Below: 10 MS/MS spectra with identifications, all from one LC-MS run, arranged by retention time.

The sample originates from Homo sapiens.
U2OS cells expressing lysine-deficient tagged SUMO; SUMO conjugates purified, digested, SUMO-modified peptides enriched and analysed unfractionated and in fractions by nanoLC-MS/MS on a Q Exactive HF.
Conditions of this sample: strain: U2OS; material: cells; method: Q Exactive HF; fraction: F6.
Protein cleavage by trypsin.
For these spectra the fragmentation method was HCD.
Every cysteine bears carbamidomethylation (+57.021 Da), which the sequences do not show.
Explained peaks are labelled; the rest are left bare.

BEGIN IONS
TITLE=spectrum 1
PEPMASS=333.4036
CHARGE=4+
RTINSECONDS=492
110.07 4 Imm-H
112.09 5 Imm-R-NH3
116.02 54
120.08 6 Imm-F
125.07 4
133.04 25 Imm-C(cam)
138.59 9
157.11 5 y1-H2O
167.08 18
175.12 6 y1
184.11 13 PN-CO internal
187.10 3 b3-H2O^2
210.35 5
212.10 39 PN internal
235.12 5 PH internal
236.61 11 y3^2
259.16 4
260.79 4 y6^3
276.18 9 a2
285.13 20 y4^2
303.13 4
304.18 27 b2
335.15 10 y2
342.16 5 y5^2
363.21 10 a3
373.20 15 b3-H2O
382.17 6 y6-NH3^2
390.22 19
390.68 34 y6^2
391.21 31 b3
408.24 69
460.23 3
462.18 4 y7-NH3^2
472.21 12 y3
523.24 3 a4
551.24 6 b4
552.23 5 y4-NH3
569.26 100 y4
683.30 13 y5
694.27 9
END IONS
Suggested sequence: RFSCPNPHCR
Est. probability: 0.99
Elemental formula: C54H83N21O15S2; Monoisotopic mass: 1329.5819 Da; Protein's organism: Homo sapiens; Order not fixed by the main ion series: R1-F2

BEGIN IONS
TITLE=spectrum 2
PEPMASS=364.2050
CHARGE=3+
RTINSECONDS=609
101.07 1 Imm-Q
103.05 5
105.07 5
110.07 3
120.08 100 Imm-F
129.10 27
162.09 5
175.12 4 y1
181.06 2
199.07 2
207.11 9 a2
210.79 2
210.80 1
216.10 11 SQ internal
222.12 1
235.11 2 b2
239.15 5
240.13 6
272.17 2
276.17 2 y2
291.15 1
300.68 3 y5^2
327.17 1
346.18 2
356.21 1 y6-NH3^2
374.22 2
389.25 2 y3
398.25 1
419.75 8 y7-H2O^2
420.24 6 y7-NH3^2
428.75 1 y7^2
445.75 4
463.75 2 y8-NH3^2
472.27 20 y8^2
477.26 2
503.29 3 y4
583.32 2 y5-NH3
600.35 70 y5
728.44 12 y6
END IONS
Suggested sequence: FSQKPNLTR
Est. probability: 0.99
Elemental formula: C48H79N15O14; Monoisotopic mass: 1089.5931 Da; Protein's organism: Homo sapiens; Order not fixed by the main ion series: none

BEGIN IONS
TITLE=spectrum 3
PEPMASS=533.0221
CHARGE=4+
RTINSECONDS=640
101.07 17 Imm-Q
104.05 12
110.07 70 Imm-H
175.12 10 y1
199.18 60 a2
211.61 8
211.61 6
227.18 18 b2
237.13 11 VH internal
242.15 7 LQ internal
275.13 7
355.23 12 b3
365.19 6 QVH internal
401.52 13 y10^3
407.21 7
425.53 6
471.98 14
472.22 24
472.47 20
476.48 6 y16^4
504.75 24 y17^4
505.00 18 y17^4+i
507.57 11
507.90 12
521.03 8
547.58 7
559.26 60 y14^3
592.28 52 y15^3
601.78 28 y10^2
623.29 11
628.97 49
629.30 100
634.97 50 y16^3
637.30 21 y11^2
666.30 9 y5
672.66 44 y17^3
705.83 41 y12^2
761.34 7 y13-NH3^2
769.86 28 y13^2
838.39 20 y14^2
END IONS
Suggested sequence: LLQVHQHAHGGERPFSCR
Est. probability: 0.99
Elemental formula: C91H141N33O25S; Monoisotopic mass: 2128.0497 Da; Protein's organism: Homo sapiens; Order not fixed by the main ion series: H9-R13, P14-C17

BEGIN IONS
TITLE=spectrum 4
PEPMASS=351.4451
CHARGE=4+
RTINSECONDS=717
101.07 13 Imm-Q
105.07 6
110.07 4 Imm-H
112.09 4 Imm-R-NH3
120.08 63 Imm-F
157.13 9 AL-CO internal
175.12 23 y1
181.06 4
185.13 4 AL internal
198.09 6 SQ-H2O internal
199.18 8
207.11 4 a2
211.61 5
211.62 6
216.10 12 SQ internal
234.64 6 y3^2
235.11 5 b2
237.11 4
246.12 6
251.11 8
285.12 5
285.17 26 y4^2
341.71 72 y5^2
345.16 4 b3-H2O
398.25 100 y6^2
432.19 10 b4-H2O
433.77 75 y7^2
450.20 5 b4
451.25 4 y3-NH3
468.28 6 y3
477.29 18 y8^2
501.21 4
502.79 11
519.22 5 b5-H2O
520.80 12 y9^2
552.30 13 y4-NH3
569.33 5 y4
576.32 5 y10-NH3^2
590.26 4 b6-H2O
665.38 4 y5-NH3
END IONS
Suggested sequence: FSQSSALITHRR
Est. probability: 0.99
Elemental formula: C60H99N21O18; Monoisotopic mass: 1401.7477 Da; Protein's organism: Homo sapiens; Order not fixed by the main ion series: F1-S2, H10-R11

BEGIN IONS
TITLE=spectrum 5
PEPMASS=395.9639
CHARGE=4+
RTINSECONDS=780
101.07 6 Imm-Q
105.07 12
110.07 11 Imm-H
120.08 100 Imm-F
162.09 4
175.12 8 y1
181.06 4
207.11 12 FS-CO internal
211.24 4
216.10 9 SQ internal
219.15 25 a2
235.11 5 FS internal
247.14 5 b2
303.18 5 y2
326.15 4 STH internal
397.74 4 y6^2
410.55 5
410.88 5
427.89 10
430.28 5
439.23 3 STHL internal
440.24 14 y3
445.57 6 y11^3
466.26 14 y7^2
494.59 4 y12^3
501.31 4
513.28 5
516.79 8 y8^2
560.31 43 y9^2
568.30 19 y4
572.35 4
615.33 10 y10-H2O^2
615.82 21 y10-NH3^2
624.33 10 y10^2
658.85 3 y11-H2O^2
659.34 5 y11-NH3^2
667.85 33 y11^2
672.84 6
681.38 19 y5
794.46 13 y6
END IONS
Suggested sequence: VFSQSTHLIQHQR
Est. probability: 0.99
Elemental formula: C69H109N23O20; Monoisotopic mass: 1579.8219 Da; Protein's organism: Homo sapiens; Order not fixed by the main ion series: none

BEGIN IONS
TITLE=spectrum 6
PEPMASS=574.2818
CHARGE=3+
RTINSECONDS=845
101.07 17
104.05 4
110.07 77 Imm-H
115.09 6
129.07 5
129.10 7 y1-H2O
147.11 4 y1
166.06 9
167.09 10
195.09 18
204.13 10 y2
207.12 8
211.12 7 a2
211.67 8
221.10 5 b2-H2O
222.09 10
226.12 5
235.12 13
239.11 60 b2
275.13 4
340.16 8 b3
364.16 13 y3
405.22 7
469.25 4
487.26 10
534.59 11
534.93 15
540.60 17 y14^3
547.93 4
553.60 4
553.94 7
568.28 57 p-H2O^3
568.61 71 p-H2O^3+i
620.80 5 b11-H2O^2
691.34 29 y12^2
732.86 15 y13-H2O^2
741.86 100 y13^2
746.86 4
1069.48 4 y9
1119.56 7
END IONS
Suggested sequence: THTGVRPFTCTVCGK
Est. probability: 0.90
Elemental formula: C72H117N23O22S2; Monoisotopic mass: 1719.8185 Da; Protein's organism: Homo sapiens; Order not fixed by the main ion series: G4-R6, P7-V12

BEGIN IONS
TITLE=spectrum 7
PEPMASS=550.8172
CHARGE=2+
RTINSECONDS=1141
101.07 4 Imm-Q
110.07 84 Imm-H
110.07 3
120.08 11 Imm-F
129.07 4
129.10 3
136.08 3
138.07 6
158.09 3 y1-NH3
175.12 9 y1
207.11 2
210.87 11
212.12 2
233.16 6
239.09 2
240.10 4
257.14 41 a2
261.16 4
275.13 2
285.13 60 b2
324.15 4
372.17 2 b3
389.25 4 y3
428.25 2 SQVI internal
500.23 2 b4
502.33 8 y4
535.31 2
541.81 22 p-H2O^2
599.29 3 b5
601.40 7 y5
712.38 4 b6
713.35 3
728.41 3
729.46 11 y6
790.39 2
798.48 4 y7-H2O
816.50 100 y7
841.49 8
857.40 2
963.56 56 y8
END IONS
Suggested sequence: HFSQVIITR
Est. probability: 0.99
Elemental formula: C50H81N15O13; Monoisotopic mass: 1099.6138 Da; Protein's organism: Homo sapiens; Order not fixed by the main ion series: I7-T8

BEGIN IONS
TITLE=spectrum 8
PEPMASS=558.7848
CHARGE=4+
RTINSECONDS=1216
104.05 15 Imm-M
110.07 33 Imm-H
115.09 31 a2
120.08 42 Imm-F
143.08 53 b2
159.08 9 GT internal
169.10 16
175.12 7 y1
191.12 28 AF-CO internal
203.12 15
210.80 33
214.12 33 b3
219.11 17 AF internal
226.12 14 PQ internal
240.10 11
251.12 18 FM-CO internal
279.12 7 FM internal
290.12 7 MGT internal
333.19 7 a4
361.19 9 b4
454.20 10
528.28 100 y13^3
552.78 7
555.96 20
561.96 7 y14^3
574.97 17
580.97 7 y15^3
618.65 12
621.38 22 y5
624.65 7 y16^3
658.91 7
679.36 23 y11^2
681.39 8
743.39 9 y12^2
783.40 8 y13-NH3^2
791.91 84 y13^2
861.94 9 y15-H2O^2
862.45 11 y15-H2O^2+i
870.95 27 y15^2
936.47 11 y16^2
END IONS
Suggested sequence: AAAFMGTPQNQTHQQPHVLR
Est. probability: 0.99
Elemental formula: C96H150N32O28S; Monoisotopic mass: 2231.1018 Da; Protein's organism: Homo sapiens; Order not fixed by the main ion series: N10-Q15, P16-L19

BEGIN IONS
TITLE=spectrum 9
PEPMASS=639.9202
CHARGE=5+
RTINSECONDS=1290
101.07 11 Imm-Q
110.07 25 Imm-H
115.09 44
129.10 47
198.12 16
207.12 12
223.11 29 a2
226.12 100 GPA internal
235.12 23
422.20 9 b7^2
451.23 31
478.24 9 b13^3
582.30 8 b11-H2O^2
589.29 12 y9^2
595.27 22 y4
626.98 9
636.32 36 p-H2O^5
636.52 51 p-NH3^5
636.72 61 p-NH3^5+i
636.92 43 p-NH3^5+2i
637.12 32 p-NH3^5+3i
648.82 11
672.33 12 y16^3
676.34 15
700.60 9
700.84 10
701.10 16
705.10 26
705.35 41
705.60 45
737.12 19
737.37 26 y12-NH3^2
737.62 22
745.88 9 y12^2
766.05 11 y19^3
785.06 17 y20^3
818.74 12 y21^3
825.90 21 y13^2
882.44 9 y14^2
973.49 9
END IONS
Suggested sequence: SYKPEHTGPALHNLCGQKPTIRDPYCR
Est. probability: 0.90
Elemental formula: C138H215N43O41S2; Monoisotopic mass: 3194.5502 Da; Protein's organism: Homo sapiens; Order not fixed by the main ion series: S1-H6, P9-L11, H12-N13, G16-K18, P19-D23, P24-R27

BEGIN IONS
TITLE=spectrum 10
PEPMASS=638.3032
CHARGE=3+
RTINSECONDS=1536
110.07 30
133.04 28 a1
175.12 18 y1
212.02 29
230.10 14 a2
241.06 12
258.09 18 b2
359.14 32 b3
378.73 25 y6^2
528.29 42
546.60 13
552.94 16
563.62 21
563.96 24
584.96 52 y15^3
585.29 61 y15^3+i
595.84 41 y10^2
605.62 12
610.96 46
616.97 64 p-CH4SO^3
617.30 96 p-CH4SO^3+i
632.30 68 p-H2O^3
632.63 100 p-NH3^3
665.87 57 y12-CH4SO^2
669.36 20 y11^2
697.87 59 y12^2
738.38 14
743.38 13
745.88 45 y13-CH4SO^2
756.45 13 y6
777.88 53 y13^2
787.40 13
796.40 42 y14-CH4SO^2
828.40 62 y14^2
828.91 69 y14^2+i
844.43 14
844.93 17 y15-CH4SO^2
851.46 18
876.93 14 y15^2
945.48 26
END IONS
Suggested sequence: CPTCGM(ox)GYTLPQSLRR
Est. probability: 0.99
Elemental formula: C78H129N25O25S3; Monoisotopic mass: 1911.8754 Da; Protein's organism: Homo sapiens; Order not fixed by the main ion series: G7-L10, P11-R15